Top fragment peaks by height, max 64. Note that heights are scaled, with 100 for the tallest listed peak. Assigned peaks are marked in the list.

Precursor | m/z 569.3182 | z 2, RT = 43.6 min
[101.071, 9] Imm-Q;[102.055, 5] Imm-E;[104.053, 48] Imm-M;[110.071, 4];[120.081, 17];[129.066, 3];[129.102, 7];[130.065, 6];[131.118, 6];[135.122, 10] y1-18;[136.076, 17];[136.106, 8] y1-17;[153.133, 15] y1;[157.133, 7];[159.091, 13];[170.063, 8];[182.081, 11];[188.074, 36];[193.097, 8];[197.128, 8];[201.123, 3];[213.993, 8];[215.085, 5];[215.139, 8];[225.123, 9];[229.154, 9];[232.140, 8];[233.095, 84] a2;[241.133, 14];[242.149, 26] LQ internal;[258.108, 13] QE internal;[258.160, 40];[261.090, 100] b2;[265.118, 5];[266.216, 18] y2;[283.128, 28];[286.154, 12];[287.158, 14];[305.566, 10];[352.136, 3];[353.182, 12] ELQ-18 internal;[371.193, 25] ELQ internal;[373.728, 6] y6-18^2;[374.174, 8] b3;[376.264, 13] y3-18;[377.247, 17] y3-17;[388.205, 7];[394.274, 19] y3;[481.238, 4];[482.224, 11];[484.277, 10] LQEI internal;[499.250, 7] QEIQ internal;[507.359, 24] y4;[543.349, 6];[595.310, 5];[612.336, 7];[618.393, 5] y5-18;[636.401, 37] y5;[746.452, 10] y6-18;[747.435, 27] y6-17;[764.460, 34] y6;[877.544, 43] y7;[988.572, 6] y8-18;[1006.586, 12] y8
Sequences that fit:
1) MELQEIQLK(+6.02) (50%)
2) MEIQEIQLK(+6.02) (50%)
Neutral mass: 1136.622 Da

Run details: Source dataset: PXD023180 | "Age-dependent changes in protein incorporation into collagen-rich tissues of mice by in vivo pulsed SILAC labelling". Sample source (organism): Mus musculus. The sample: treatment: pulsed SILAC heavy lysine diet. Digestion enzyme: trypsin. Fragmentation | HCD.